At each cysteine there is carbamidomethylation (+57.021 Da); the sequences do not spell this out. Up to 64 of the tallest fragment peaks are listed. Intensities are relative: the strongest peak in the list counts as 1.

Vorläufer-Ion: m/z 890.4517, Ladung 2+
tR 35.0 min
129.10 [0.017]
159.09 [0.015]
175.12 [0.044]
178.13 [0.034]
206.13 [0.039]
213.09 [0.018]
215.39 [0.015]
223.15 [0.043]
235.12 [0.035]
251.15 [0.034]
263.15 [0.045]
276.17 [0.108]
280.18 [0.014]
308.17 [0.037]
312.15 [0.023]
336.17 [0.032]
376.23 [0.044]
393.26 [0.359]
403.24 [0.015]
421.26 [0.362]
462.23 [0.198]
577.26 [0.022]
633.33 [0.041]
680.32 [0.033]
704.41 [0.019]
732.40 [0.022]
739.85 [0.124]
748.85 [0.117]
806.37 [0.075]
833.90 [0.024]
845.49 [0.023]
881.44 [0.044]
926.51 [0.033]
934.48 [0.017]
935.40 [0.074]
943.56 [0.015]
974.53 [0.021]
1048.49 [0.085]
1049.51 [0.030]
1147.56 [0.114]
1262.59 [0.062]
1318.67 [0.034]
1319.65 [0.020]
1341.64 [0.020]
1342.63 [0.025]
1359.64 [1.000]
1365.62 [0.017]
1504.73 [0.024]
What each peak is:
* 175.12 = y1 +R
* 276.17 = y2 +T
* 462.23 = y4 +GE
* 577.26 = y5 +D
* 806.37 = y7 +TQ
* 935.40 = y8 +E
* 1048.49 = y9 +I
* 1147.56 = y10 +V
* 1262.59 = y11 +D
* 1359.64 = y12 +P
* 680.32 = y12++
* 748.85 = y13++ +H
* 833.90 = y15++ +GL
* 421.26 = b4
* 633.33 = b6 +PD
* 732.40 = b7 +V
* 845.49 = b8 +I
* 974.53 = b9 +E
* 1318.67 = b12 +TQD
* 1504.73 = b14 +GE
* 1341.64 = y12-H2O
* 739.85 = y13-H2O++
* 403.24 = b4-H2O
* 393.26 = a4
* 704.41 = a7
* 881.44 = precursor-H2O++
* 213.09 = int(PD)
* 223.15 = int(LH-CO)
* 235.12 = int(HP)
* 251.15 = int(LH)
* 308.17 = int(GLH)
* 312.15 = int(PDV)
Peptide call: LGLHPDVIETQDGETR, probability 0.99
Chemical formula: C75H122N22O28 | Mass error: +5.0 ppm | Intensity explained: 89% | Bond coverage: 12 of 15 | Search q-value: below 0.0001 | Protein: Glycosyl transferase (FRAAL1901, Q0RPI0) | Taxon: Frankia alni

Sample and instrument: The sample analysed here came from Frankia alni ACN14a. Peptides were produced with trypsin as the protease. Measured on Q Exactive.